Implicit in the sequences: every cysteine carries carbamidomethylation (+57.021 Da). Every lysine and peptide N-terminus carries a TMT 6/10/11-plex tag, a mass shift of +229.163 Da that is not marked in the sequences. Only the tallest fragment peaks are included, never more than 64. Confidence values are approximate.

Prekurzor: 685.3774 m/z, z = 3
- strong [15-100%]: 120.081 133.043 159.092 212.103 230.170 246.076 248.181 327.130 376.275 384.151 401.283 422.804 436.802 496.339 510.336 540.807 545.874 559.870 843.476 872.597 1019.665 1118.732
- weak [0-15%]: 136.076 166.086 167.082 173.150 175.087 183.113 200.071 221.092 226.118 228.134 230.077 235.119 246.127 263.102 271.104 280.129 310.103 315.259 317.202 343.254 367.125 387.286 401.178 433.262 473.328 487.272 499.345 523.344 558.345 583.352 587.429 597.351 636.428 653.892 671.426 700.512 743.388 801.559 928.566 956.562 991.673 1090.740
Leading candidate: KITAFVPNDGCLNF, 99%
Chemical formula: C88[13C]8H150N20[15N]2O25S | Matched intensity: 59% | Bonds covered: 8 of 13 | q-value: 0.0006 | Protein match: Small ribosomal subunit protein uS12 (Rps23, P62267) | Location: 80-93
Identified fragments:
- 120.08: immonium F
- 133.04: immonium C(cam)
- 166.09: y1
- 212.10: int(PN)
- 228.13: int(LN)
- 230.08: int(ND)
- 230.17: whole tag
- 263.10: y2-NH3
- 280.13: y2
- 327.13: int(PND)
- 384.15: int(PNDG)
- 401.28: b3++
- 436.80: b4++
- 510.34: b5++
- 559.87: b6++
- 587.43: b1
- 700.51: b2
- 801.56: b3
- 872.60: b4
- 991.67: a5
- 1019.67: b5
- 1090.74: a6
- 1118.73: b6

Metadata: Origin (species): Mus musculus. Conditions of this sample: material: liver. The digest was prepared with trypsin. The experiment used Q Exactive HF as its mass spectrometer.